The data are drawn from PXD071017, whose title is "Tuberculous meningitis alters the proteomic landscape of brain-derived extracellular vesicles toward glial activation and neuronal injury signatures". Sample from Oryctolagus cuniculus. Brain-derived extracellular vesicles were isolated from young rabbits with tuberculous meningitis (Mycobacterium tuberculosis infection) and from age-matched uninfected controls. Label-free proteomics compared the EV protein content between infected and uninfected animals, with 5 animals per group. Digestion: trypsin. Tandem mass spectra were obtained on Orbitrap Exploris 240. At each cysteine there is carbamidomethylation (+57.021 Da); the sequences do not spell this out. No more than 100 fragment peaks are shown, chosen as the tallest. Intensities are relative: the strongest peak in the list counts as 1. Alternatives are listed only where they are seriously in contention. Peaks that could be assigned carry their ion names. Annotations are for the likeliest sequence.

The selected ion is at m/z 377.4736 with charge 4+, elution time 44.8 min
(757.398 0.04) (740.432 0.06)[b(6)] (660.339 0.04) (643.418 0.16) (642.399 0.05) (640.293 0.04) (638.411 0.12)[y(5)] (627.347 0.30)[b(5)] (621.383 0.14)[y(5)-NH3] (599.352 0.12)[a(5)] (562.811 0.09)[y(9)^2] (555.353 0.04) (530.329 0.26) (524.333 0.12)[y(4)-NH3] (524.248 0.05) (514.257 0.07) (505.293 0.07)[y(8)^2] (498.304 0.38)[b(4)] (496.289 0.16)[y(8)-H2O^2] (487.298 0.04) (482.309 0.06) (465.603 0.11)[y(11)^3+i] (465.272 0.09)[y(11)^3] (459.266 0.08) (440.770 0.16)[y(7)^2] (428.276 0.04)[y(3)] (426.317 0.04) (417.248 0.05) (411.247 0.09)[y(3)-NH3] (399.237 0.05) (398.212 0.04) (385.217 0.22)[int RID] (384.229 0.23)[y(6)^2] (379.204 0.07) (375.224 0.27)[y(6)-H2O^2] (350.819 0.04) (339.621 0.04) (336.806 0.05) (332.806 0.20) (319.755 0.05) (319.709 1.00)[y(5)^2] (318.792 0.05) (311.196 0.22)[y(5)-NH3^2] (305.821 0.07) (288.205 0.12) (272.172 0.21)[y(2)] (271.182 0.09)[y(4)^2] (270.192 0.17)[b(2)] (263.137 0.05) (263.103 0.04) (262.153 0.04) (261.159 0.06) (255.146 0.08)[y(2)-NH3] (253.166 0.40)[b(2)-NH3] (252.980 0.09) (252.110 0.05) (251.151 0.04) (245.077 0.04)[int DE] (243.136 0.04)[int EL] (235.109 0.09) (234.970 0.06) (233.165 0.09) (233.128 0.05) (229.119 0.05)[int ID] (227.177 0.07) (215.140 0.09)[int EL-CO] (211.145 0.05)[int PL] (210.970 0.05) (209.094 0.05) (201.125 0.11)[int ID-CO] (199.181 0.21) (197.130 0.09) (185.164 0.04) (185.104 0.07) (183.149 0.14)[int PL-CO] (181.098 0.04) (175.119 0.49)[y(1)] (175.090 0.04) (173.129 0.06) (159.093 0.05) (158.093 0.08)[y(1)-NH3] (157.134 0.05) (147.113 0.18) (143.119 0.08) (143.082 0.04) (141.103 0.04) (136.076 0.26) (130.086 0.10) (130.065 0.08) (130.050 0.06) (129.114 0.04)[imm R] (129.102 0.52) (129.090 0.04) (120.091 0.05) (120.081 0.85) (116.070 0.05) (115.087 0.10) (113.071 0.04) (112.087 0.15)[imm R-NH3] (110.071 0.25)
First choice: IRIDELEPLRPR (prob. 0.99)
Mods: none; Chemical formula: C66H115N21O19; Error: -1.7 ppm; Intensity explained: 51%; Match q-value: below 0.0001; Precursor neutral mass: 1505.865 Da